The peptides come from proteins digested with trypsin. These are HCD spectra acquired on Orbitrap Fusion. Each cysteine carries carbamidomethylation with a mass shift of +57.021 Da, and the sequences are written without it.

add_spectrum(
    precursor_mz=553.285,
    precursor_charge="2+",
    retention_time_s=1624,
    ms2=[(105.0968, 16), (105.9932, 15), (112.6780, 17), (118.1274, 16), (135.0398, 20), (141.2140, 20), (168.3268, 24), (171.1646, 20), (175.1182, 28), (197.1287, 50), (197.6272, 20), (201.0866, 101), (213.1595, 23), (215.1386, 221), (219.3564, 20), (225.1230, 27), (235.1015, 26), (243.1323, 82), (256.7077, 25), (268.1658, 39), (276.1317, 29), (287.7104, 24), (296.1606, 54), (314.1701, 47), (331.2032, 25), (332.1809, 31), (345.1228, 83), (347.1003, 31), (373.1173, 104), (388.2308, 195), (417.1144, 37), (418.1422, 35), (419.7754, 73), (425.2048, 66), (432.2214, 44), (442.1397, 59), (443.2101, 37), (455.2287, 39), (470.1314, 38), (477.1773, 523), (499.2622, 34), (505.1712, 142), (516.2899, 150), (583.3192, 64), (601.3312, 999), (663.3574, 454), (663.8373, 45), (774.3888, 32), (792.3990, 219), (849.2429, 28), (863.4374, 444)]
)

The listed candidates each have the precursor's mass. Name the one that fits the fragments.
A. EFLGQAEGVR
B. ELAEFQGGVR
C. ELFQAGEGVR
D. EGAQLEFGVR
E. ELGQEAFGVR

B, sequence ELAEFQGGVR.

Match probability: 99%
Annotated peaks:
* 175.12 = y1
* 201.09 = internal-AE
* 215.14 = a2
* 225.12 = b2-H2O
* 243.13 = b2
* 276.13 = internal-FQ
* 296.16 = b3-H2O
* 314.17 = b3
* 331.20 = y3
* 332.18 = y6^2+
* 388.23 = y4
* 425.20 = b4-H2O
* 432.22 = y8^2+
* 443.21 = b4
* 499.26 = y5-NH3
* 516.29 = y5
* 663.36 = y6
* 774.39 = y7-H2O
* 792.40 = y7
* 863.44 = y8